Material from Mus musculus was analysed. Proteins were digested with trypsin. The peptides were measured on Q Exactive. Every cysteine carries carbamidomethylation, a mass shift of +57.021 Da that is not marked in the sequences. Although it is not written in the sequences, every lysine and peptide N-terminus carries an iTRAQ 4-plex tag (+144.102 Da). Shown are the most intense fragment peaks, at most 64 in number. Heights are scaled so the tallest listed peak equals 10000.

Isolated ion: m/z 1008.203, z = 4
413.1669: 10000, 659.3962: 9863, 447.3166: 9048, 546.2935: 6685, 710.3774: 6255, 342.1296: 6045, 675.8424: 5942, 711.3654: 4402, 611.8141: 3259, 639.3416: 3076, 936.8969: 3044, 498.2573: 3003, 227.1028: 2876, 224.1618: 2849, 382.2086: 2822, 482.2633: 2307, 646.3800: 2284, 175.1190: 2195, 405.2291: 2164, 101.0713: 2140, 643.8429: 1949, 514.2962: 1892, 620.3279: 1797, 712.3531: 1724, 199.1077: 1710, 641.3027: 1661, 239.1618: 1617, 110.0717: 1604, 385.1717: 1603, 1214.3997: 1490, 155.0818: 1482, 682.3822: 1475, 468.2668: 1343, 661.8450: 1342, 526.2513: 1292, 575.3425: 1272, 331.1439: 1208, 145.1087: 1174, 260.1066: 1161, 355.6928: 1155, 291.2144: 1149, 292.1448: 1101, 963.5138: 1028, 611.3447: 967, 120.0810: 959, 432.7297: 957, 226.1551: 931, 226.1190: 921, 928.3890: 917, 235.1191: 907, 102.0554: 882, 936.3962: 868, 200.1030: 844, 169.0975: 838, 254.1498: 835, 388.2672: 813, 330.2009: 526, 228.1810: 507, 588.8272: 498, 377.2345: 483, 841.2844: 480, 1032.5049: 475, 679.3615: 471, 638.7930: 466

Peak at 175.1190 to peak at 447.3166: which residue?
The spacing comes out at 272.1976. That corresponds to lysine (K) with an iTRAQ 4-plex tag, residue mass 272.1970.

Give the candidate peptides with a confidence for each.
1. M(+15.99)LPHAPGVQMQAIPEDAIPEES(+79.97)GDEDEEDPDKR - 99%

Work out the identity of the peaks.
175.1190 → y1
447.3166 → y2
224.1618 → y2++
659.3962 → y4
330.2009 → y4++
1032.5049 → y7
638.7930 → y9++
292.1448 → b1
405.2291 → b2
639.3416 → b4
710.3774 → b5
355.6928 → b5++
432.7297 → b7++
963.5138 → b8
482.2633 → b8++
546.2935 → b9++
611.8141 → b10++
675.8424 → b11++
711.3654 → b12++
936.8969 → y15-H3PO4++
575.3425 → b4-CH4SO
646.3800 → b5-CH4SO
377.2345 → a2
611.3447 → a4
682.3822 → a5
155.0818 → internal-PG
169.0975 → internal-AP
199.1077 → internal-PE-CO
200.1030 → internal-QA
226.1190 → internal-APG
227.1028 → internal-PE
235.1191 → internal-PH
254.1498 → internal-PGV
260.1066 → internal-QM
331.1439 → internal-MQA
342.1296 → internal-PED
382.2086 → internal-PGVQ
413.1669 → internal-PEDA
526.2513 → internal-PEDAI
101.0713 → Imm-Q
102.0554 → Imm-E
110.0717 → Imm-H
145.1087 → whole tag

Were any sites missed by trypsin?
It contains 1, located after K32.

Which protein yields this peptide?
Histone deacetylase 1 (Hdac1, O09106), residues 372 to 404.

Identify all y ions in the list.
y1, y2, y4, y7 and y9.

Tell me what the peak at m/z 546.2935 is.
m/z 546.2935 is assigned as b9++, that is, the first 9 residues (MLPHAPGVQ), charge 2+.